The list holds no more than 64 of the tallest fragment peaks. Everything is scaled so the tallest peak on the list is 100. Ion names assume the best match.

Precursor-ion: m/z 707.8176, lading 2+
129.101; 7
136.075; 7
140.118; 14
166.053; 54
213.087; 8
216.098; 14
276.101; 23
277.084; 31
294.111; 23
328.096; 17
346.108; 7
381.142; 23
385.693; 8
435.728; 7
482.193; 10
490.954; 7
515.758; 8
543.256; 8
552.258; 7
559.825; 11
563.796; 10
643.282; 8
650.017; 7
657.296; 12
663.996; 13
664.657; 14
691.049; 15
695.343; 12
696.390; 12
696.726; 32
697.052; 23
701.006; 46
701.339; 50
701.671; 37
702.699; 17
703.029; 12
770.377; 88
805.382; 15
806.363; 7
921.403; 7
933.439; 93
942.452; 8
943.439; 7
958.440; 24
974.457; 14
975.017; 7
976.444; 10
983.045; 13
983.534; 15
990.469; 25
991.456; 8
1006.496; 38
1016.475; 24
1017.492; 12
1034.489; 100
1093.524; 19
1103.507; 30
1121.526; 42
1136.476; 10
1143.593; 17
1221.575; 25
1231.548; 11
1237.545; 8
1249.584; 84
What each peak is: 166.05 -> y1 +M[Oxidation], 294.11 -> y2 +Q, 381.14 -> y3 +S, 482.19 -> y4 +T, 770.38 -> b7, 385.69 -> b7^2, 933.44 -> b8 +Y, 1034.49 -> b9 +T, 1121.53 -> b10 +S, 1249.58 -> b11 +Q, 276.10 -> y2-18, 277.08 -> y2-17, 1237.55 -> y11-64, 1016.48 -> b9-18, 1103.51 -> b10-18, 552.26 -> b10-18^2, 1006.50 -> a9, 1093.52 -> a10, 216.10 -> internal SQ, 657.30 -> internal PRSSND, 136.08 -> imm. Y
First choice: IPRSSNDYTSQM[Oxidation]
Assignment confidence: 0.90
Theoretical neutral mass: 1413.6194 Da | Matched intensity: 54% | Bond coverage: 5 of 11 | Neutral mass: 1413.621 Da

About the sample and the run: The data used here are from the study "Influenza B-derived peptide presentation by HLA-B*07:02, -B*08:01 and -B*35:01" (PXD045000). Organism of origin: Homo sapiens. The sample: strain: C1R.B*07:02; material: B-lymphoblastoid cells; genotype: transfected with HLA-B*07:02; treatment: uninfected; extract: HLA class I peptides immunopurified with W6/32 antibody; fraction: pool 8. Data were acquired on peptides that had not been treated with a protease. Measured on Q Exactive.